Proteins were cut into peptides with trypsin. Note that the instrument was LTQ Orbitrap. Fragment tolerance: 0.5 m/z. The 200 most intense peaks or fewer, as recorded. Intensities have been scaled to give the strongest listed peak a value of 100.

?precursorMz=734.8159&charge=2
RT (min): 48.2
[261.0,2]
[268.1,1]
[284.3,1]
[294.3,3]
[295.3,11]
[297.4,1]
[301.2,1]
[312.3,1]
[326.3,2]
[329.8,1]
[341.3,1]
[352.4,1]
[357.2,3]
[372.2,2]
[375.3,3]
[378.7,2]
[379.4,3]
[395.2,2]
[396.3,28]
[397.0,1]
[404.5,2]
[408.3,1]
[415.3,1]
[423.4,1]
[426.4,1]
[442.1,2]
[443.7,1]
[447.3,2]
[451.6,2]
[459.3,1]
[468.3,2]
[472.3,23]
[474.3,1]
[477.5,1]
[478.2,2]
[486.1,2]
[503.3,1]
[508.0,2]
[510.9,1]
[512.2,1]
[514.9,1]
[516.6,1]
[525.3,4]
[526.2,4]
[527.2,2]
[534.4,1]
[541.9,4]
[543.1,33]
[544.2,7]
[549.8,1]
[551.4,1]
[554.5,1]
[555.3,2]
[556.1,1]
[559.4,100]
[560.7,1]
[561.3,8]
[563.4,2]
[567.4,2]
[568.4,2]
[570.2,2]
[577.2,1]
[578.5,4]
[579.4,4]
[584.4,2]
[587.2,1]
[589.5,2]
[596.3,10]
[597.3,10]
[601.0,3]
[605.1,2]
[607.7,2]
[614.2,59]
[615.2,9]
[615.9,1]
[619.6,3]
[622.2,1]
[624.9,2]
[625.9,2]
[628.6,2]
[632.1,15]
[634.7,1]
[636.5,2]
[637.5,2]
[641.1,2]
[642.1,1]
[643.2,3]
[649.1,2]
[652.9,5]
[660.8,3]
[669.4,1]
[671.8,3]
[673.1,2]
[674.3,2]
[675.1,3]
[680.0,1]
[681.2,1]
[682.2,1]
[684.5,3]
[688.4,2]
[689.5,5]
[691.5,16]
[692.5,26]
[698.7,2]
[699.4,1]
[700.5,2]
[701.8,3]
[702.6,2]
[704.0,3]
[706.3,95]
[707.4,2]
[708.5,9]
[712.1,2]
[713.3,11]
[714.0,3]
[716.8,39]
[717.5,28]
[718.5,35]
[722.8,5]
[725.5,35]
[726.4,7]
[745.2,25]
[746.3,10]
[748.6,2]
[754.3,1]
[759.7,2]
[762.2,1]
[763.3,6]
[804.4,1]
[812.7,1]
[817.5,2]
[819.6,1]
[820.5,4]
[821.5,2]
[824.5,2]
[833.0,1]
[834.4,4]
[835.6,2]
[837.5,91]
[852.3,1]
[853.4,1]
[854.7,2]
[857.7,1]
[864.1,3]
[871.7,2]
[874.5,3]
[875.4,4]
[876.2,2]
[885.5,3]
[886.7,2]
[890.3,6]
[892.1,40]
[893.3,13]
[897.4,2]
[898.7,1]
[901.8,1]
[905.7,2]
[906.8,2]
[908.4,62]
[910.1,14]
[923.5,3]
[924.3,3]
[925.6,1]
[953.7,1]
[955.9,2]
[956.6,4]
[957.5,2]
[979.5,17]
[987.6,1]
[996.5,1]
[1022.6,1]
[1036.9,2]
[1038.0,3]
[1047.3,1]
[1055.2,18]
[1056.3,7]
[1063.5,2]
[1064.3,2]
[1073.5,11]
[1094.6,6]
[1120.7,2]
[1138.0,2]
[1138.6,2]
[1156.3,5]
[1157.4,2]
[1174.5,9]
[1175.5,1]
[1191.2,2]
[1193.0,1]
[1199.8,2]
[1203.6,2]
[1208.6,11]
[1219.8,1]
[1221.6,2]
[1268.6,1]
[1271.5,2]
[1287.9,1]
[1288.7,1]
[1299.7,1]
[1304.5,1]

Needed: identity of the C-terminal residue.
Arginine, written R.

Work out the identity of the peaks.
| m/z | ion |
|---|---|
| 295.3 | y2+ |
| 396.3 | y3+ |
| 559.4 | y4+ |
| 706.3 | y5+ |
| 837.5 | y6+ |
| 908.4 | y7+ |
| 979.5 | y8+ |
| 1094.6 | y9+ |
| 1208.6 | y10+ |
| 375.3 | b3+ |
| 561.3 | b5+ |
| 632.1 | b6+ |
| 763.3 | b7+ |
| 1073.5 | b9+ |
| 1174.5 | b10+ |
| 357.2 | b3-H2O+ |
| 472.3 | b4-H2O+ |
| 543.1 | b5-H2O+ |
| 614.2 | b6-H2O+ |
| 745.2 | b7-H2O+ |
| 725.5 | p-H2O++ |
| 615.2 | b6-H2O+ isotope |
| 707.4 | y5+ isotope |
| 1175.5 | b10+ isotope |

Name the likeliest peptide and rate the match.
{"EMNDAAMFYTNR(+6)": "secure, 99%"}

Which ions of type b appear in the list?
b3, b5, b6, b7, b9 and b10.

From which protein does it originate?
Adenylyl cyclase-associated protein 1 (Cap1, P40124), residues 155 to 166.

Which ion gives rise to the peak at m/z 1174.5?
At m/z 1174.5: b10+, corresponding to the first 10 residues (EMNDAAMFYT), charge 1+.

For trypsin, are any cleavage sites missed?
Zero.